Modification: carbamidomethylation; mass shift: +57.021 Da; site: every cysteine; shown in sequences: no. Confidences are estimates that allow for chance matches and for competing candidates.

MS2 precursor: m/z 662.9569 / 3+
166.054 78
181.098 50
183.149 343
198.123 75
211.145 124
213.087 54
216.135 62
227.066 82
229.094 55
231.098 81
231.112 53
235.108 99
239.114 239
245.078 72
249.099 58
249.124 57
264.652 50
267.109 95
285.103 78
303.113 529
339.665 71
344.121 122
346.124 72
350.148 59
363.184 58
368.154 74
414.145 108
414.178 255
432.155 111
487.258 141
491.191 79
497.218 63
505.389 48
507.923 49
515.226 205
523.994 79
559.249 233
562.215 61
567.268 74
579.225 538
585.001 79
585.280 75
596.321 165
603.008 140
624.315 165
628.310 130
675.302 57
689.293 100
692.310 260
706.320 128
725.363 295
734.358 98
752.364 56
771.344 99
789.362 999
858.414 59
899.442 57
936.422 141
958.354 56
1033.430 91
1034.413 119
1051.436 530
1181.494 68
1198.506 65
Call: SKNNDFTEDFPIFEHM(ox) - firm
PTMs: oxidation on M16
Molecular formula: C88H123N21O30S
Calculated monoisotopic mass: 1985.8465 Da
Precursor error: +1.2 ppm
Matched intensity: 79%
Bonds covered: 10 of 15
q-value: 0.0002
Measured neutral mass: 1985.849 Da
Peptide ends: one end was not made by the enzyme
Stretches of unproven order: S1-K2, N3-D5, T7-D9
Interpreted peaks: [(166.054, "y(1)"), (183.149, "int PI-28"), (198.123, "b(2)-18"), (211.145, "int PI"), (213.087, "int TE-18"), (216.135, "b(2)"), (227.066, "int ED-18"), (229.094, "int NN"), (231.098, "int TE"), (231.112, "int FT-18"), (239.114, "y(2)-64"), (245.078, "int ED"), (249.099, "int EH-18"), (249.124, "int FT"), (267.109, "int EH"), (285.103, "y(2)-18"), (303.113, "y(2)"), (344.121, "int NND"), (346.124, "int TED"), (414.145, "y(3)-18"), (414.178, "int FEH"), (432.155, "y(3)"), (487.258, "int PIFE"), (491.191, "int NNDF"), (515.226, "y(4)-64"), (559.249, "b(5)"), (579.225, "y(4)"), (624.315, "int PIFEH"), (628.310, "y(5)-64"), (689.293, "b(6)-17"), (692.310, "y(5)"), (706.320, "b(6)"), (725.363, "y(6)-64"), (771.344, "y(6)-18"), (789.362, "y(6)"), (1033.430, "b(9)-18"), (1034.413, "b(9)-17"), (1051.436, "b(9)"), (1198.506, "b(10)")]

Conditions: Source organism: Caenorhabditis elegans. Recorded for this sample: strain: syp-4::ha(ie29); gfp::cosa-1(meIs8); genotype: HA-tagged SYP-4, GFP-tagged COSA-1; material: meiotic nuclei from germline; time: young adult (48 hours after L1); medium: peptone-enriched nematode growth medium with E. coli OP50; treatment: bait: anti-HA antibody (SYP-4::HA); extract: anti-HA immunoprecipitation, in-gel digestion. Cleavage enzyme: chymotrypsin.